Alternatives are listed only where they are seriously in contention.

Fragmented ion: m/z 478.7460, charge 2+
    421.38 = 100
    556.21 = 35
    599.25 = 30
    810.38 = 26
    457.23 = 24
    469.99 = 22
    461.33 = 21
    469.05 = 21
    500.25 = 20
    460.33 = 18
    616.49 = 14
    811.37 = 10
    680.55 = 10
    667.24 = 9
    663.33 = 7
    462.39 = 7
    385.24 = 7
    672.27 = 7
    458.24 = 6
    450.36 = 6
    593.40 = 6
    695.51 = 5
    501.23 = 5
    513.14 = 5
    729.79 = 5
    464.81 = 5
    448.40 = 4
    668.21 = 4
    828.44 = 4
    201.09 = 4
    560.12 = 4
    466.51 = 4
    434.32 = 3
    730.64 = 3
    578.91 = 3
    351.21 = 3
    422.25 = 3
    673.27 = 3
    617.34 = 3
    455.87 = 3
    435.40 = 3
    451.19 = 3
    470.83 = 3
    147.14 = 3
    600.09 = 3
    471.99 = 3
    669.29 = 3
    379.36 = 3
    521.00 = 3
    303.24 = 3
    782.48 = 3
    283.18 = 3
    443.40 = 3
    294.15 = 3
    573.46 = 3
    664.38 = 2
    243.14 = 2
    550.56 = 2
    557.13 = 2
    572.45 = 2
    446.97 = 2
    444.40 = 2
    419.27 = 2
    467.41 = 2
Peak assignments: 147.14 (y1); 294.15 (y2); 457.23 (y3); 421.38 (y6 2+); 385.24 (b3); 500.25 (b4); 663.33 (b5); 810.38 (b6); 201.09 (a2); 469.99 (precursor-H2O 2+); 458.24 (y3 isotope); 501.23 (b4 isotope); 664.38 (b5 isotope); 811.37 (b6 isotope)
Possible sequences:
  DLRDYFK - fairly high
Elemental formula: C44H65N11O13; Neutral mass: 955.477 Da

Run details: The sample was sourced from Clostridioides difficile 050-P50-2011. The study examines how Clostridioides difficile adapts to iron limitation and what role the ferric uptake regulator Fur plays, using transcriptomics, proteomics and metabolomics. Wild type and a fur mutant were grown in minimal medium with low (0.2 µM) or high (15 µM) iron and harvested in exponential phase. The sample: material: cells (cytoplasmic proteome); genotype: wild type; treatment: low iron; dose: 0.2 µM iron; time: exponential growth phase; medium: Clostridium difficile minimal medium (CDMM). Digested with trypsin. Instrument: LTQ Orbitrap Elite; fragmentation: CID. Fragment masses are of low resolution, good to about 0.5 m/z.